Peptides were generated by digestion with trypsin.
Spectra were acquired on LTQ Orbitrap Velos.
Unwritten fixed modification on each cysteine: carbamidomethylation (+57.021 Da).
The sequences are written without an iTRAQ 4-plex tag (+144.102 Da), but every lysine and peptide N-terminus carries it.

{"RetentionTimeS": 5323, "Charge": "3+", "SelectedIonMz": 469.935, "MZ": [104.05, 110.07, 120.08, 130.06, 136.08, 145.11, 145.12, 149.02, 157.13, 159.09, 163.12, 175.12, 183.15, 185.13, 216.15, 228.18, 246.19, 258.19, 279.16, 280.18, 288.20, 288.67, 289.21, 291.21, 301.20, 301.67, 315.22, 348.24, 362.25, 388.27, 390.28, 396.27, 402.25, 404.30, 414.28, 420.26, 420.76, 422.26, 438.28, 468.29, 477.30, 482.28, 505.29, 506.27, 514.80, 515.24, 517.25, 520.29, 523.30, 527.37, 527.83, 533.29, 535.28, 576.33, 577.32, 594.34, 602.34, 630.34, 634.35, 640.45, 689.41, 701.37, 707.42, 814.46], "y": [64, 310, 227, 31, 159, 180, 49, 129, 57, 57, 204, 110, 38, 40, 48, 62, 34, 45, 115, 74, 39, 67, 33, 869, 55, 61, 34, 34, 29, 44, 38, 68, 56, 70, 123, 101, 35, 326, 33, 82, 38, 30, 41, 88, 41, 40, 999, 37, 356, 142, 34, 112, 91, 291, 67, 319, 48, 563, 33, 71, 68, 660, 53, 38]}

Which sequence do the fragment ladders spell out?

Charge 3+ and m/z 469.935 put the neutral mass of the precursor at 1406.783 Da.

y ions in order from the C-terminus, measured from water plus a proton (19.018):
y1 291.21: +272.19 = K(+144.10)
y2 422.26: +131.05 = M
y3 523.30: +101.04 = T
y4 594.34: +71.04 = A
y5 707.42: +113.08 = L/I
Spacing between the final y ion and MH+: 700.37 = a gap (residues unknown)

We read the b series from the N-terminus, starting from a proton (1.007):
b1 216.15: +215.14 = A with the terminal +144.10
b3 517.25: +301.10 = a mass that would fit D + W
b4 630.34: +113.09 = L/I
b5 701.37: +71.03 = A
b6 814.46: +113.09 = L/I

That gives A<gap 301.10>LALATMK; these steps do not settle the rest. Leu and Ile weigh the same, so both are written L.

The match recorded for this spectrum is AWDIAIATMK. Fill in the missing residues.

Gap 301.10 -> WD (301.106)
Peptide mass: 1406.784 Da (calculated).

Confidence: confident, 99%
Identified fragments: 291.21 = y1 +K, 422.26 = y2 +M, 523.30 = y3 +T, 594.34 = y4 +A, 707.42 = y5 +I, 216.15 = b1 +A, 517.25 = b3 +WD, 630.34 = b4 +I, 701.37 = b5 +A, 814.46 = b6 +I, 505.29 = y3-18, 576.33 = y4-18, 577.32 = y4-17, 288.67 = y4-18^2, 689.41 = y5-18, 602.34 = a4, 157.13 = IA-28 internal, 185.13 = IA internal, 104.05 = M immonium, 159.09 = W immonium